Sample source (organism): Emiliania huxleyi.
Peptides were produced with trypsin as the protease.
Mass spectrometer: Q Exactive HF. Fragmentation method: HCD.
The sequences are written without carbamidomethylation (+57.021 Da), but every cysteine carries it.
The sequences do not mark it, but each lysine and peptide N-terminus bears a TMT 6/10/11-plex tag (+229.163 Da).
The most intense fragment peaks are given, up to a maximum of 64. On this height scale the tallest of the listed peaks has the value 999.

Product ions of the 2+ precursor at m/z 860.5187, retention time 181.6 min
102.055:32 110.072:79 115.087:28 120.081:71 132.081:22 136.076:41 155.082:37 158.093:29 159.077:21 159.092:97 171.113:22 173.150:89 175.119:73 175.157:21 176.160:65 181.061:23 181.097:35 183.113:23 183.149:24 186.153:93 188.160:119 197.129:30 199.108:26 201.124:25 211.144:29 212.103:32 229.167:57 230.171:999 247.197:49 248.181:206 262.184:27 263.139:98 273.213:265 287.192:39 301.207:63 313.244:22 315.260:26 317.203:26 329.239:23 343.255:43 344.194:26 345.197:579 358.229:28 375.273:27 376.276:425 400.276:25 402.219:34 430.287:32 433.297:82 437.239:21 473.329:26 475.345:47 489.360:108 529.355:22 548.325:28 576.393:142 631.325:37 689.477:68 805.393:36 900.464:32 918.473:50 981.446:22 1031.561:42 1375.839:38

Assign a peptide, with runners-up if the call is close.
N[Deamidated]GTQSSLLLSLK
Assignment confidence: almost certain

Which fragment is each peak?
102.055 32 ?
110.072 79 ?
115.087 28 ?
120.081 71 ?
132.081 22 ?
136.076 41 ?
155.082 37 ?
158.093 29 ?
159.077 21 ?
159.092 97 ?
171.113 22 ?
173.150 89 ?
175.119 73 ?
175.157 21 ?
176.160 65 ?
181.061 23 ?
181.097 35 ?
183.113 23 ?
183.149 24 ?
186.153 93 ?
188.160 119 ?
197.129 30 ?
199.108 26 ?
201.124 25 ?
211.144 29 ?
212.103 32 ?
229.167 57 ?
230.171 999 tag ion
247.197 49 ?
248.181 206 ?
262.184 27 ?
263.139 98 ?
273.213 265 ?
287.192 39 ?
301.207 63 ?
313.244 22 ?
315.260 26 ?
317.203 26 a1
329.239 23 ?
343.255 43 ?
344.194 26 ?
345.197 579 b1
358.229 28 ?
375.273 27 ?
376.276 425 y1
400.276 25 ?
402.219 34 b2
430.287 32 ?
433.297 82 ?
437.239 21 ?
473.329 26 ?
475.345 47 ?
489.360 108 y2
529.355 22 ?
548.325 28 ?
576.393 142 y3
631.325 37 b4
689.477 68 y4
805.393 36 b6
900.464 32 b7-H2O
918.473 50 b7
981.446 22 ?
1031.561 42 b8
1375.839 38 y11

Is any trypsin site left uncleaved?
None.